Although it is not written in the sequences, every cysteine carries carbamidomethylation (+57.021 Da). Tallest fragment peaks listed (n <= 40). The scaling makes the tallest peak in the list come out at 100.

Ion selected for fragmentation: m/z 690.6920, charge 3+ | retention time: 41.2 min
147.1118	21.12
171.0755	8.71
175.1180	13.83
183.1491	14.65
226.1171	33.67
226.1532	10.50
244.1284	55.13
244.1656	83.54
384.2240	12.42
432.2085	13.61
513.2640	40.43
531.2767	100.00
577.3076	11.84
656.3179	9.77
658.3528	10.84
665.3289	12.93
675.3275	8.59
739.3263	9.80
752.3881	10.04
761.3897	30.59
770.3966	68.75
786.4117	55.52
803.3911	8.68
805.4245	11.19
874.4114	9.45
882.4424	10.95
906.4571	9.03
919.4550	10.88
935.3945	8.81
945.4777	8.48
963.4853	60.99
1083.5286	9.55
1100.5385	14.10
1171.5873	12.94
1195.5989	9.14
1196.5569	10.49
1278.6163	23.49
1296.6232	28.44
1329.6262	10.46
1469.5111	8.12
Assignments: 147.1118 (y_1 +K), 244.1656 (y_2 +P), 658.3528 (y_6), 805.4245 (y_7 +F), 906.4571 (y_8 +T), 963.4853 (y_9 +G), 1100.5385 (y_10 +H), 1171.5873 (y_11 +A), 665.3289 (y_13++ +GT), 770.3966 (y_15++ +PI), 432.2085 (b_4), 531.2767 (b_5 +V), 226.1532 (y_2-H2O), 384.2240 (y_4-H2O), 945.4777 (y_9-H2O), 1083.5286 (y_10-NH3), 656.3179 (y_13-H2O++), 761.3897 (y_15-H2O++), 171.0755 (b_2-H2O), 513.2640 (b_5-H2O), 882.4424 (b_9-NH3), 244.1284 (int. DK), 577.3076 (int. PIGTAH)
Ranked matches: {"STDKVPIGTAHGTFQQGTPK": 0.99}
Formula: C90H144N26O30
Monoisotopic mass: 2069.0542 Da
Precursor error: +0.0 ppm
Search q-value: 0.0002
Protein match: CD109 (MEDL_27544, A0A8S3RZA6)
Location: 55-74
Organism: Mytilus edulis
Observed mass: 2069.054 Da
Stretches of unproven order: S1-K4, P6-I7, G8-T9, Q15-T18

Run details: The specimen is from Mytilus edulis. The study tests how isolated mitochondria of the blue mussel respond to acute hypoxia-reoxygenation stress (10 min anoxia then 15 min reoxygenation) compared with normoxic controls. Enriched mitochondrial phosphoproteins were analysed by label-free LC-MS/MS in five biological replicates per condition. Sample conditions: material: digestive gland mitochondria; extract: phosphoprotein enrichment; treatment: hypoxia-reoxygenation (10 min anoxia, 15 min reoxygenation). Proteolytic enzyme: trypsin. Instrument = Q Exactive.